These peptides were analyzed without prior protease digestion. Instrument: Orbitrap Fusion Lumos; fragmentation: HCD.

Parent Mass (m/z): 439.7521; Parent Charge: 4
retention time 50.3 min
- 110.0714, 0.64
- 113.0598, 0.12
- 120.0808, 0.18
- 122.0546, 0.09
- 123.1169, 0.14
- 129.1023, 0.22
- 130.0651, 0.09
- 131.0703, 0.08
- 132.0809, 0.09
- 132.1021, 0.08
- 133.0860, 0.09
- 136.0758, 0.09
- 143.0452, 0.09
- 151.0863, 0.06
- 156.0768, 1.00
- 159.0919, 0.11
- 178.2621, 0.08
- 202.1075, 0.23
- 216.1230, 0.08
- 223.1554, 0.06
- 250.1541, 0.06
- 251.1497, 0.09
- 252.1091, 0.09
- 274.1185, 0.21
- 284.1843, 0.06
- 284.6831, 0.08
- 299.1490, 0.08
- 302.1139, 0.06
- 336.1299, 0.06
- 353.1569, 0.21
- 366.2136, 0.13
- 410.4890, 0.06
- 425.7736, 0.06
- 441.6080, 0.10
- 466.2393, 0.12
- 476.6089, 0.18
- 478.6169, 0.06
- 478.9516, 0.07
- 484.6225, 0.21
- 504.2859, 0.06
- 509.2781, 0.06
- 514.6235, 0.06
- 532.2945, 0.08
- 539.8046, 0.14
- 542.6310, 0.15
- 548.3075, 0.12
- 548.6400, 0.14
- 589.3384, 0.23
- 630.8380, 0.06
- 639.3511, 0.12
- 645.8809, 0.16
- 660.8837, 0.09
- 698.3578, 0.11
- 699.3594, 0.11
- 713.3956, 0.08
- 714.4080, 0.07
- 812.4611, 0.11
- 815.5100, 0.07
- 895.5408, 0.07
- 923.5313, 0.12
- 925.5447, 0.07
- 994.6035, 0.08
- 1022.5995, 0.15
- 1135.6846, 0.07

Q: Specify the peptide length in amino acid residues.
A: 16 residues.

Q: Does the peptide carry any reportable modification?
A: No.

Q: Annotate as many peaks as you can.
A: 156.0768 is y1, 366.2136 is y3, 504.2859 is y9++, 539.8046 is y10++, 589.3384 is y11++, 645.8809 is y12++, 714.4080 is y13++, 476.6089 is y13+++, 514.6235 is y14+++, 548.3075 is y15+++, 466.2393 is b4, 639.3511 is b12++, 251.1497 is y2-H2O, 630.8380 is b12-NH3++, 353.1569 is TNH internal, 110.0714 is imm(H), 548.6400 is y15+++ iso1

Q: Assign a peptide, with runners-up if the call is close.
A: ITNHLVAIDRSGLPLH
Certainty: 99%
Other possibilities: nothing close

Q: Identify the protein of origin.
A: Macrophage-expressed gene 1 protein (MPEG1, Q2M385), residues 296 to 311.

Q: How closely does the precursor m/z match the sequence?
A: +0.1 ppm, based on a calculated m/z of 439.7521.